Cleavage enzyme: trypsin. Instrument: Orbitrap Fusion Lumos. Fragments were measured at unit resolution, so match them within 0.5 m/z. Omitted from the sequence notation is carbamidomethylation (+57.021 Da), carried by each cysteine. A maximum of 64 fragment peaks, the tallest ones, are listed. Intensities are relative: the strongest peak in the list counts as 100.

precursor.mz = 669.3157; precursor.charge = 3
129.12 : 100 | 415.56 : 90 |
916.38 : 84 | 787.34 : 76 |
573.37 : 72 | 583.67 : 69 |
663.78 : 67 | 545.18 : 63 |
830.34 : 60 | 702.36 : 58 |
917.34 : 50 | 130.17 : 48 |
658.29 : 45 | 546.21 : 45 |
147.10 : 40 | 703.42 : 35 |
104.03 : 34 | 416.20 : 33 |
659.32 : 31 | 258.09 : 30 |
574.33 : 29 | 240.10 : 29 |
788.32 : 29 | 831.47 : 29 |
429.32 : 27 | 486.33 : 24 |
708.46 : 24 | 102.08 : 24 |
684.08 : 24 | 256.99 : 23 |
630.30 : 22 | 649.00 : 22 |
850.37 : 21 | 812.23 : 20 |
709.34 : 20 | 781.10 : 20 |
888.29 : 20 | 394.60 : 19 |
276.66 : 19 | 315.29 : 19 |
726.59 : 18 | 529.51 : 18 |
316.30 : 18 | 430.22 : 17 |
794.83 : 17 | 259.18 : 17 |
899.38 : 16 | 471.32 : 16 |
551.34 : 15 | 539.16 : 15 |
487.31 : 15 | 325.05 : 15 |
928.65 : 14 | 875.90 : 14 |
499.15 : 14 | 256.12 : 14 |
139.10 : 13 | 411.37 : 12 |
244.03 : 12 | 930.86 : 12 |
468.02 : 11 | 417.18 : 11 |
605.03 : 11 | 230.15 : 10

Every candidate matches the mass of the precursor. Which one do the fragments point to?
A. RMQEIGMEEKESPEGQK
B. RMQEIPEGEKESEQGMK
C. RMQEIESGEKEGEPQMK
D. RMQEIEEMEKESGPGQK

D, which is RMQEIEEMEKESGPGQK. Counting the matched b and y ions gives 5 for A, 7 for B, 10 for C and 16 for D.

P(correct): 99%
Annotated peaks:
104.03: imm(M)
129.12: a1 or y1-H2O
147.10: y1
258.09: y2-NH3
415.56: y8 2+
416.20: b3
417.18: b3 iso1
429.32: y4
486.33: y5
545.18: b4
573.37: y6
574.33: y6 iso1
630.30: a5
658.29: b5
702.36: y7
708.46: b11-H2O 2+
787.34: b6
788.32: b6 iso1
830.34: y8
831.47: y8 iso1
899.38: b7-NH3
916.38: b7
917.34: b7 iso1
930.86: b16 2+